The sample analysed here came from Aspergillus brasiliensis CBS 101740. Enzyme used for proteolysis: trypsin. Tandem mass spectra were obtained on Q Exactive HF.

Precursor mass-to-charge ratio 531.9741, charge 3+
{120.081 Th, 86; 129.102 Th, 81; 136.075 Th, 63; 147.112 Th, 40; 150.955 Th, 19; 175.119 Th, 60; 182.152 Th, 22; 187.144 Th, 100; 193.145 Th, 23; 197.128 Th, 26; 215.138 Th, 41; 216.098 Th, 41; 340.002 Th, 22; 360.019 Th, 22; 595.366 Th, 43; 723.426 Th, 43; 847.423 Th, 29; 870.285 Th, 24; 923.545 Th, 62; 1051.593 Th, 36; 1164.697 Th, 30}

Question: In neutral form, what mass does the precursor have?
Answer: Subtract 1.00728 from the m/z and multiply the result by 3: 1592.900 Da.

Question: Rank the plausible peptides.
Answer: ITSQLQSLQGLHLR
Chance of being right: 99%

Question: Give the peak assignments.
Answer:
- a2, 187.144
- y8, 923.545
- y1, 175.119
- y6, 723.426
- y5, 595.366
- internal-SQ, 216.098
- b2, 215.138
- y9, 1051.593
- y10, 1164.697
- b2-H2O, 197.128

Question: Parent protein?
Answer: MPN domain-containing protein (ASPBRDRAFT_123548, A0A1L9UMY9), residues 197 to 210.